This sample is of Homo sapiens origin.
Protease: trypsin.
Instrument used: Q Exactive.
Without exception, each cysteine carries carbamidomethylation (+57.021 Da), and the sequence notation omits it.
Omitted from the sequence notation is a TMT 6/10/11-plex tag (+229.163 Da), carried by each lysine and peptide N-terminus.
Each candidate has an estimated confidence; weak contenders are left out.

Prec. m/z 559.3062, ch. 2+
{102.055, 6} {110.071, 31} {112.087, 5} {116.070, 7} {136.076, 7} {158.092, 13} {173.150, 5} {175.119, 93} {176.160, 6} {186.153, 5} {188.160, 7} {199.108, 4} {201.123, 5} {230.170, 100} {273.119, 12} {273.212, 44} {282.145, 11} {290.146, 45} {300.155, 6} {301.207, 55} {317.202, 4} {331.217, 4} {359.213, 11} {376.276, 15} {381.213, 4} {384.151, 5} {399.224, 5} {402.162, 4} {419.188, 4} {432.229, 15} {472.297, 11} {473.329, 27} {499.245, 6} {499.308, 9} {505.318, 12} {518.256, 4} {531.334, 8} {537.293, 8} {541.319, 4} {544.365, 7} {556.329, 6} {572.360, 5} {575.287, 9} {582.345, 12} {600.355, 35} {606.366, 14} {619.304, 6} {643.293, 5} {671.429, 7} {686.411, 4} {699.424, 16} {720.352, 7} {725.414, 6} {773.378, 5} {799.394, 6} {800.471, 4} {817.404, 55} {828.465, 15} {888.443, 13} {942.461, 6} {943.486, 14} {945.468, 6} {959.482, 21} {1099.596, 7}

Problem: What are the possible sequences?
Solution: APTTVEDR, probability 99%

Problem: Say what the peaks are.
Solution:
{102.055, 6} [Imm-E] {110.071, 31} [?] {112.087, 5} [Imm-R-NH3] {116.070, 7} [?] {136.076, 7} [?] {158.092, 13} [y1-NH3+] {173.150, 5} [?] {175.119, 93} [y1+] {176.160, 6} [?] {186.153, 5} [?] {188.160, 7} [?] {199.108, 4} [internal-PT] {201.123, 5} [internal-TV] {230.170, 100} [cleaved tag] {273.119, 12} [y2-NH3+] {273.212, 44} [a1+] {282.145, 11} [internal-PTT-H2O] {290.146, 45} [y2+] {300.155, 6} [internal-PTT] {301.207, 55} [b1+] {317.202, 4} [?] {331.217, 4} [?] {359.213, 11} [?] {376.276, 15} [?] {381.213, 4} [?] {384.151, 5} [?] {399.224, 5} [internal-PTTV] {402.162, 4} [y3-NH3+] {419.188, 4} [y3+] {432.229, 15} [?] {472.297, 11} [?] {473.329, 27} [?] {499.245, 6} [?] {499.308, 9} [b3+] {505.318, 12} [?] {518.256, 4} [y4+] {531.334, 8} [?] {537.293, 8} [?] {541.319, 4} [?] {544.365, 7} [?] {556.329, 6} [?] {572.360, 5} [a4+] {575.287, 9} [?] {582.345, 12} [b4-H2O+] {600.355, 35} [b4+] {606.366, 14} [?] {619.304, 6} [y5+] {643.293, 5} [internal-PTTVED] {671.429, 7} [a5+] {686.411, 4} [?] {699.424, 16} [b5+] {720.352, 7} [y6+] {725.414, 6} [?] {773.378, 5} [?] {799.394, 6} [y7-H2O+] {800.471, 4} [a6+] {817.404, 55} [y7+] {828.465, 15} [b6+] {888.443, 13} [?] {942.461, 6} [?] {943.486, 14} [b7+] {945.468, 6} [?] {959.482, 21} [?] {1099.596, 7} [?]

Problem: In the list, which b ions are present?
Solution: b1, b3, b4, b5, b6 and b7.

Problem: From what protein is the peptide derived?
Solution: Golgi reassembly-stacking protein 2 (GORASP2, Q9H8Y8), residues 421 to 428.